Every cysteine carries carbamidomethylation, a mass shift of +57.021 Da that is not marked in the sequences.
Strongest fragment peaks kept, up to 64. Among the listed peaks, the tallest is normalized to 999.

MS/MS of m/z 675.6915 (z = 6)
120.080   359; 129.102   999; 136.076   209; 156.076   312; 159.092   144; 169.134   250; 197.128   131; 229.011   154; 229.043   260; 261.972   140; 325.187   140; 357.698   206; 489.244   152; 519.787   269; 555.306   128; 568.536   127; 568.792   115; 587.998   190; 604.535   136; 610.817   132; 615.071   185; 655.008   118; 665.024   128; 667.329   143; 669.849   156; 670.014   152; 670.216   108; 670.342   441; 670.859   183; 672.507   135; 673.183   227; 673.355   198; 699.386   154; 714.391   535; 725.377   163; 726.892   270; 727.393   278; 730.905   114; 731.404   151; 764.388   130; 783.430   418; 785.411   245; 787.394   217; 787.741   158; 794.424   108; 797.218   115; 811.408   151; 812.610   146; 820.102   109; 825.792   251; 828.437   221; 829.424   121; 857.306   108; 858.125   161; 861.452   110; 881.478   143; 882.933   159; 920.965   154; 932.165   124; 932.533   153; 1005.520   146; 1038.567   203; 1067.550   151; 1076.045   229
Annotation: 120.080: immonium F | 136.076: immonium Y | 159.092: immonium W | 325.187: internal PLN | 357.698: y6^2+ | 489.244: y4 | 519.787: y9^2+ | 555.306: y10^2+ | 587.998: y16^3+ | 610.817: y11-H2O^2+ | 670.342: y12^2+ | 714.391: y6 | 726.892: y13^2+ | 727.393: y13^2+ isotope | 783.430: y14^2+ | 785.411: b6-H2O | 811.408: y7-NH3 | 828.437: y7 | 1038.567: y9 | 1076.045: b17^2+
Ranked matches:
1. KIWHHTFYNELRVAPEEHPVLLTEAPLNPKANRE (90%)
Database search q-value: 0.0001
Precursor neutral mass: 4048.105 Da
Order taken from the database: K1-E17, P19-V20, T23-E24, P26-L27, P29-K30, A31-E34

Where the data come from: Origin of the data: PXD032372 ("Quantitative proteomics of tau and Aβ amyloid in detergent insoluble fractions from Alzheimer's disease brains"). The material is from Homo sapiens. Experimental condition: material: frontal cortex; clinical group: Alzheimer's disease. Digestion: Lys-N. The instrument in this experiment was Orbitrap Eclipse; ions were fragmented by HCD.